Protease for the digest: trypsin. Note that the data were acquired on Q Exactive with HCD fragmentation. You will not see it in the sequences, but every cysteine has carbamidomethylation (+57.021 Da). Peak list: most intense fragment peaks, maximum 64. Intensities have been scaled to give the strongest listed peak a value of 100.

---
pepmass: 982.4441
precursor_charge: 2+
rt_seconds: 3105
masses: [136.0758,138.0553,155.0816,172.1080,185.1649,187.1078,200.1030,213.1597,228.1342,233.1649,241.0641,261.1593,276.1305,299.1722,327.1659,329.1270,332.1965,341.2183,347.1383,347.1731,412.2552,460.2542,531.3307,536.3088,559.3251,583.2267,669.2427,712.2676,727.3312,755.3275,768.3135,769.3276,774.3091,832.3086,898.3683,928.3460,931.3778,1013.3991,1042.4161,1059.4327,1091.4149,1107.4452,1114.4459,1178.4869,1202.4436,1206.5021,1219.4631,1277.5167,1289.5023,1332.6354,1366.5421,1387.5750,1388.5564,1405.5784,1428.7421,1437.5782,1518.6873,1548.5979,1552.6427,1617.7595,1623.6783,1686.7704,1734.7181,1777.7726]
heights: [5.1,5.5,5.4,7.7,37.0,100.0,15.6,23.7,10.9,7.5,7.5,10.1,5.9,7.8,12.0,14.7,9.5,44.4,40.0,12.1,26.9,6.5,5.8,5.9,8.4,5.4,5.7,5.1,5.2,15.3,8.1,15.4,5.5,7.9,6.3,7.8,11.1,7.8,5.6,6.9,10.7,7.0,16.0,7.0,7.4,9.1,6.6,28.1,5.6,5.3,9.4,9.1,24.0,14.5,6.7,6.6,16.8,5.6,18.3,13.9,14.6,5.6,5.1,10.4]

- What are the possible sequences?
  LVQAFQYTDEHGEVCPA, 99%

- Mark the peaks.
  187.1078 y2
347.1383 y3
769.3276 y7
898.3683 y8
1013.3991 y9
1114.4459 y10
1277.5167 y11
1405.5784 y12
1552.6427 y13
1623.6783 y14
213.1597 b2
341.2183 b3
412.2552 b4
559.3251 b5
1332.6354 b11
1518.6873 b13
1617.7595 b14
1777.7726 b15
329.1270 y3-H2O
1387.5750 y12-H2O
1388.5564 y12-NH3
768.3135 y13-NH3^2+
1734.7181 y15-NH3
185.1649 a2
531.3307 a5
172.1080 internal QA-CO
200.1030 internal QA
228.1342 internal VQ
299.1722 internal VQA
347.1731 internal QAF
136.0758 Imm-Y